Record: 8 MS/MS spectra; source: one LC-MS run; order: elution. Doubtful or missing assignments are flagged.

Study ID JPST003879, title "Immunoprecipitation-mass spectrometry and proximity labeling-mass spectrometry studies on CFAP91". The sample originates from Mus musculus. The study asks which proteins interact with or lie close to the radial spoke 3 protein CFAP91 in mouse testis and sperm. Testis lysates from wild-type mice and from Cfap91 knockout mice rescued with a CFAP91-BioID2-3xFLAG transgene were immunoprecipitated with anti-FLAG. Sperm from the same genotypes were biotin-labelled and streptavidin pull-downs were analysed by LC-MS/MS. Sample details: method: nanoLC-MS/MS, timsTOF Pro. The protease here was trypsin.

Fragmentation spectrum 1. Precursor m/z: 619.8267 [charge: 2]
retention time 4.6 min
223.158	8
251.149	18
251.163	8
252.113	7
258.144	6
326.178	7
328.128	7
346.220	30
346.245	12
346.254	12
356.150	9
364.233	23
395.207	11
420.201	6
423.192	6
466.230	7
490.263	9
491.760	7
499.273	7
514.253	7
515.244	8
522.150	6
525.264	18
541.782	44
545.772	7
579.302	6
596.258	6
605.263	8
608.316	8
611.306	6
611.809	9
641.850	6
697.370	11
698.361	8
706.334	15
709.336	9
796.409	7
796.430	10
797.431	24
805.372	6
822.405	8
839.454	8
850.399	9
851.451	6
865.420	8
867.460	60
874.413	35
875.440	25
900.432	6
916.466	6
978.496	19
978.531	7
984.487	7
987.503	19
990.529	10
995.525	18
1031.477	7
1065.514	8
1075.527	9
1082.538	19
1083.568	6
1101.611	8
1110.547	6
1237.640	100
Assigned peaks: 697.370 y5+, 796.430 y6+, 867.460 y7+, 995.525 y8+, 1082.538 y9+, 541.782 y9++, 865.420 b8+, 978.496 b9+, 1065.514 y9-NH3+, 525.264 b6-NH3+, 1075.527 b10-NH3+, 611.306 p-NH3++
Potential peptides: {"GVSQAVEH(cam)INK": 0.55, "GVSQAVE(cam)HINK": 0.20}
Localization is not certain.

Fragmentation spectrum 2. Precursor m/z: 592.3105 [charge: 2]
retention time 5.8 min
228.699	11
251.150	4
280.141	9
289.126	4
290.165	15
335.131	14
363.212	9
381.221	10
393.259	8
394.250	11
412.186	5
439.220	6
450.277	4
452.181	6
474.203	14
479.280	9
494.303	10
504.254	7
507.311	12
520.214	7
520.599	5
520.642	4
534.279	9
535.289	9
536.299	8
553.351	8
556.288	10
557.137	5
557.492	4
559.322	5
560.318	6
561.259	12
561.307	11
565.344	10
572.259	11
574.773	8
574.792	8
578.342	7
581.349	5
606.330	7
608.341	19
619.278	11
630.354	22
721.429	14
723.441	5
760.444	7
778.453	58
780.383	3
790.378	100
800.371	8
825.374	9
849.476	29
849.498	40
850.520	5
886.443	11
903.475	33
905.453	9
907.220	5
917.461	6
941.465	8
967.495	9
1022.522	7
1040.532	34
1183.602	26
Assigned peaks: 381.221 y3+, 494.303 y4+, 565.344 y5+, 721.429 y7+, 778.453 y8+, 849.498 y9+, 335.131 b2+, 520.214 b5+, 619.278 b6+, 363.212 y3-H2O+
Potential peptides: {"(cam)-NYAGGVALHPK": 0.60}

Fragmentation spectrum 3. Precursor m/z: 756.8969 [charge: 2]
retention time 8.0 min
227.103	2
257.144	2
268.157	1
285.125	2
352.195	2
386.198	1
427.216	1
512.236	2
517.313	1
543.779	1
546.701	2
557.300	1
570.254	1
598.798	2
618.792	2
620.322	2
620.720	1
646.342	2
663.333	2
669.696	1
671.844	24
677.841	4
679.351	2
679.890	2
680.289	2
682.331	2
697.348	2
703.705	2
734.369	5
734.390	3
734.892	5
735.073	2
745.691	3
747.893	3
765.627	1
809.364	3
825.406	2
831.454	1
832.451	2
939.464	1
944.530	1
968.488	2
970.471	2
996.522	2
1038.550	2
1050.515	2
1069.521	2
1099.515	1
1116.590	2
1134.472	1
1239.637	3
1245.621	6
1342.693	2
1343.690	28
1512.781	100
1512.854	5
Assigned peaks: no assignments
Potential peptides: unidentified

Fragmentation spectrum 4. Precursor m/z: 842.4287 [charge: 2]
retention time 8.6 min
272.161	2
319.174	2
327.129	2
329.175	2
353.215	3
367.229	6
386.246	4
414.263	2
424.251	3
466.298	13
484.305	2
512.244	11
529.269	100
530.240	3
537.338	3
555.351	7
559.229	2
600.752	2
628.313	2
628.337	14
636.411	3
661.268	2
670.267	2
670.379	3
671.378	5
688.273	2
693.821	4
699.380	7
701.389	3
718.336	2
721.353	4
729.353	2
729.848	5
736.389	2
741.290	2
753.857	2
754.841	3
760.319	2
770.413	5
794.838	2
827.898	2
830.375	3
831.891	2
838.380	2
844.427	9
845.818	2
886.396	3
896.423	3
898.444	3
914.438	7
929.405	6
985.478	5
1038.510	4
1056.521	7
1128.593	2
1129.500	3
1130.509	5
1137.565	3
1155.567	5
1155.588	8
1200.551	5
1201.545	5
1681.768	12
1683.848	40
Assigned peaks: no assignments
Potential peptides: not identified

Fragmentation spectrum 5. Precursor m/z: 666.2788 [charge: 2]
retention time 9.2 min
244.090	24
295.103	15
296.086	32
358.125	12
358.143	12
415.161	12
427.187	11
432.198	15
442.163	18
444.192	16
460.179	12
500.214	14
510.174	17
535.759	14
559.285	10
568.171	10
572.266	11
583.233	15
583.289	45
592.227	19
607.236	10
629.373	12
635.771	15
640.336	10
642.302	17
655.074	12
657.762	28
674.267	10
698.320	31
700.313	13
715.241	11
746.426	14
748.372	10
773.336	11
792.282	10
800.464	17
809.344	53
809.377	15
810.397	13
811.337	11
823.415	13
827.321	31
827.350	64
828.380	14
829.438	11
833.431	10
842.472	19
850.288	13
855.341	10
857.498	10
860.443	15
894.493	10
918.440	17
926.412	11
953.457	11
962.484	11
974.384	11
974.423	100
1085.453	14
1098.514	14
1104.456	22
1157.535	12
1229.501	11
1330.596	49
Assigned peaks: 583.289 y4+, 698.320 y5+, 827.350 y6+, 974.423 y7+, 358.143 b3+, 809.344 y6-H2O+, 1085.453 y8-H2O+, 657.762 p-NH3++, 568.171 int. EDYC(cam)
Potential peptides: {"(cam)-GNEFEDYC(cam)LK": 0.35}

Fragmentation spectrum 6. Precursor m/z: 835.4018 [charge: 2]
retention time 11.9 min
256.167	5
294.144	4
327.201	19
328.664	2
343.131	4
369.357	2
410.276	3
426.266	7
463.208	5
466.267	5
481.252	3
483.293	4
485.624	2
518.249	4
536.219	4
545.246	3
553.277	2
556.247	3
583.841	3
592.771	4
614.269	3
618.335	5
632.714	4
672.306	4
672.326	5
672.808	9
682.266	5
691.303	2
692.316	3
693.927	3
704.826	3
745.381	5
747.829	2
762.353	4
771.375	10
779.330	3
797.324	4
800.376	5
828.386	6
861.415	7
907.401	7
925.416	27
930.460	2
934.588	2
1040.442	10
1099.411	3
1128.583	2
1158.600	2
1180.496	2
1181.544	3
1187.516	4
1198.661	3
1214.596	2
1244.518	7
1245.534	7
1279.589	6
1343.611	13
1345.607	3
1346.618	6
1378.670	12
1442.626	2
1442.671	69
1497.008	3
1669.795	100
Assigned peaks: 294.144 y2+, 691.303 y5+, 828.386 y6+, 925.416 y7+, 463.208 y7++, 1040.442 y8+, 1187.516 y9+, 1244.518 y10+, 1343.611 y11+, 672.306 y11++, 1442.671 y12+, 771.375 y13++, 327.201 b3+, 426.266 b4+, 483.293 b5+, 745.381 b7+, 762.353 b13++, 861.415 y7-CH4SO+, 907.401 y7-H2O+, 614.269 y10-NH3++, 1378.670 y12-CH4SO+, 481.252 b9-H2O++, 1669.795 p+
Potential peptides: {"(cam)-AVVVGFDPHFSYM(ox)K": 0.90}
Chemical formula: C78H112N18O21S | Calculated mass: 1668.7970 Da | Precursor mass error: -4.8 ppm | Cleavages seen: 11 of 13 | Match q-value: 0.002 | Protein: Glycerol-3-phosphate phosphatase (Pgp, Q8CHP8) | Residues: 167-180

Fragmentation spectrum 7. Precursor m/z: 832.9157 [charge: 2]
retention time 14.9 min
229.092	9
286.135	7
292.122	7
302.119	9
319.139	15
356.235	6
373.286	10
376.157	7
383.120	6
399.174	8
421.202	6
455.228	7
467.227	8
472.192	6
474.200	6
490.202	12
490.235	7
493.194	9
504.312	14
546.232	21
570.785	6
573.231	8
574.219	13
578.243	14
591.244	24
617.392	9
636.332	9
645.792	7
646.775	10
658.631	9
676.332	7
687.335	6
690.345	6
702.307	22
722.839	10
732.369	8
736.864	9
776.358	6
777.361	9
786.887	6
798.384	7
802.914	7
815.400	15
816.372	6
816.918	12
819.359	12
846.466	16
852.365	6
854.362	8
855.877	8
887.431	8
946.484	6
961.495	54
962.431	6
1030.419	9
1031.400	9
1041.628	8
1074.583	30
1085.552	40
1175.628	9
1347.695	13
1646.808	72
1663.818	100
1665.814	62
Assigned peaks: no assignments
Potential peptides: unknown

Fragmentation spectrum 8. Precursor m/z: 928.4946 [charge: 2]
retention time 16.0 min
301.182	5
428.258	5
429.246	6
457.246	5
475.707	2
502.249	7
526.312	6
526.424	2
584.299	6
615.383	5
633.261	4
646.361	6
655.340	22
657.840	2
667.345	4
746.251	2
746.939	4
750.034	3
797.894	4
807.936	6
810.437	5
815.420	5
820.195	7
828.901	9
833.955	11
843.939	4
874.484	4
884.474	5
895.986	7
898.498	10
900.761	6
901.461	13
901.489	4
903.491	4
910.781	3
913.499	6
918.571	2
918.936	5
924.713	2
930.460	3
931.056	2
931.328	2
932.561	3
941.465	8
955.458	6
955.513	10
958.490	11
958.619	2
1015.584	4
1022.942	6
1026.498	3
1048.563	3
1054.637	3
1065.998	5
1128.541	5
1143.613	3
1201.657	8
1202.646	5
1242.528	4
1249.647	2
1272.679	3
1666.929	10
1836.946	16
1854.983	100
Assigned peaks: 615.383 y7+, 898.498 y10+, 955.513 y11+, 1201.657 y13+, 1272.679 y14+, 584.299 b5+, 655.340 b6+, 901.489 b8+, 958.490 b9+, 941.465 b9-NH3+
Potential peptides: {"(cam)-IGDLQAFVGPDAGGIAGLK": 0.40}